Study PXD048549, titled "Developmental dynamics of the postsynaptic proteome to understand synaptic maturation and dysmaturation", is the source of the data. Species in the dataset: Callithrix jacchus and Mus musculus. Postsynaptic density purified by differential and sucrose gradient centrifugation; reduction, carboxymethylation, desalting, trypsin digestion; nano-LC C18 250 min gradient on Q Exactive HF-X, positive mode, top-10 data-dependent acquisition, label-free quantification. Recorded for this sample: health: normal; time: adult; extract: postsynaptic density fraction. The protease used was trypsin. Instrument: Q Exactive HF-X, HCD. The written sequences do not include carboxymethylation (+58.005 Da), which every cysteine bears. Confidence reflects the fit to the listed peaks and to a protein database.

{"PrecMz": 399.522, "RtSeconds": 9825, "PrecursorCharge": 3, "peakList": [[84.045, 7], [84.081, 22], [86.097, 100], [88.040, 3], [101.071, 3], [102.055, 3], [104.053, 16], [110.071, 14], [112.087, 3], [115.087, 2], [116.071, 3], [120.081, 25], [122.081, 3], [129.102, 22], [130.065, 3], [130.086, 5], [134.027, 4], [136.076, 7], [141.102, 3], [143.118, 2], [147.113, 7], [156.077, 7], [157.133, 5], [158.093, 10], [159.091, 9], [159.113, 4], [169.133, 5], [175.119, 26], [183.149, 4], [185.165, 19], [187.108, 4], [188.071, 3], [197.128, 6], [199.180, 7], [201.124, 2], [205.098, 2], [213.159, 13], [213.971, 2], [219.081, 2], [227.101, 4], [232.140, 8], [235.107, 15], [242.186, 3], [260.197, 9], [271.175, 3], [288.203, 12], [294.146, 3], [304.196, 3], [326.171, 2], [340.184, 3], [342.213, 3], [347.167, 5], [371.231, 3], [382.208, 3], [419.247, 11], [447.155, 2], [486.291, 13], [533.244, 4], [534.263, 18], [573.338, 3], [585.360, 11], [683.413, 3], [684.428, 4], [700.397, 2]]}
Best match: LKECMDMLR
Probability correct: 0.99
Alternative assignments: n/a
Modified residues: only the fixed ones
Calculated monoisotopic mass: 1195.5399 Da
Matched intensity: 45%
Residues whose order the peaks leave open: L1-K2, C4-M5
Annotated peaks: 84.045 -> E-H2O immonium, 84.081 -> K-NH3 immonium, 86.097 -> L/I immonium, 88.040 -> D immonium, 102.055 -> E immonium, 104.053 -> M immonium, 112.087 -> R-NH3 immonium, 158.093 -> y1-NH3, 175.119 -> y1, 242.186 -> b2, 271.175 -> y2-NH3, 288.203 -> y2, 371.231 -> b3, 419.247 -> y3, 534.263 -> y4